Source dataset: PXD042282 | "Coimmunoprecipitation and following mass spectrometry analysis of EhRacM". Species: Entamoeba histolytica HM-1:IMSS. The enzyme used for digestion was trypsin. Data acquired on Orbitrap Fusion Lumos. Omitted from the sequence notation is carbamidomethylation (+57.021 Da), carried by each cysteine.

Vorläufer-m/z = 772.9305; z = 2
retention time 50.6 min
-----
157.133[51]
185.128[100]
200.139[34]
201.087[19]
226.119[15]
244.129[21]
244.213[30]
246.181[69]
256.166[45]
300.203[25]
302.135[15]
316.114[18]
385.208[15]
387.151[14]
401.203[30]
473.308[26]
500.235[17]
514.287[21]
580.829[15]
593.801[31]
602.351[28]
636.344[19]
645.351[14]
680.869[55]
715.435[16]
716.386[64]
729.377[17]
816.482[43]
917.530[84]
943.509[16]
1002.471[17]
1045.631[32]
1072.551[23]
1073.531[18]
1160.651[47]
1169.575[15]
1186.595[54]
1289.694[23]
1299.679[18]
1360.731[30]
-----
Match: IAAEDKTTIENIVK, 0.99
Formula: C67H117N17O24; Calculated mass: 1543.8457 Da; Precursor error: +0.5 ppm; Intensity explained: 84%; Backbone bonds with an ion: 12 of 13; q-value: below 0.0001; Protein's organism: Entamoeba histolytica; Measured neutral mass: 1543.846 Da
Ion assignments:
ion	m/z
a2	157.133
b2	185.128
internal-AE	201.087
internal-DK	244.129
y2	246.181
b3	256.166
internal-AED	316.114
b4	385.208
internal-AAED	387.151
y4	473.308
b5	500.235
y10^2+	580.829
b11^2+	593.801
y5	602.351
y11-H2O^2+	636.344
y11^2+	645.351
y12^2+	680.869
y6	715.435
y13^2+	716.386
b7	729.377
y7	816.482
y8	917.530
b9	943.509
y9	1045.631
b10	1072.551
y10	1160.651
b11-NH3	1169.575
b11	1186.595
y11	1289.694
b12	1299.679
y12	1360.731